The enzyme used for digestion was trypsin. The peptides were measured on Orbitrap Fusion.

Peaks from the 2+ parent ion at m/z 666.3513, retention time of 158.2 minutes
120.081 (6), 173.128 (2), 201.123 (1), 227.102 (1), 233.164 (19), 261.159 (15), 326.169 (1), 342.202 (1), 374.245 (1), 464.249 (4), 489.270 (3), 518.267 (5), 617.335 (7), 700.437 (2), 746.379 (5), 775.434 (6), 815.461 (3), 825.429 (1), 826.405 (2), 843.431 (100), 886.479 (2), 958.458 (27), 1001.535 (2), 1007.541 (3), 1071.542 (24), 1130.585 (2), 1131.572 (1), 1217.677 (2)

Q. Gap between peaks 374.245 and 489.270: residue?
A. Observed difference: 115.025. Matching residue: aspartate (D). Residue mass: 115.027.

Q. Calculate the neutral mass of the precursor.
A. 1330.688 Da, which is the difference m/z − 1.00728 multiplied by 2.

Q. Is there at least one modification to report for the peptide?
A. No, nothing to report.

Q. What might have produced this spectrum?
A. FLLDPEVTNAGR, 0.99

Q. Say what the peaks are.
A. 518.267 = y5, 617.335 = y6, 746.379 = y7, 843.431 = y8, 958.458 = y9, 1071.542 = y10, 261.159 = b2, 374.245 = b3, 489.270 = b4, 826.405 = y8-17, 233.164 = a2, 173.128 = int(VT-28), 201.123 = int(VT), 227.102 = int(PE), 326.169 = int(LDP), 342.202 = int(LLD), 120.081 = F immonium

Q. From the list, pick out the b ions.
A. b2, b3 and b4.

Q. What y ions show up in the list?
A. y5, y6, y7, y8, y9 and y10.

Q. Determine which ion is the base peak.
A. The peak at m/z 843.431 is y8: the last 8 residues (PEVTNAGR), charge 1+.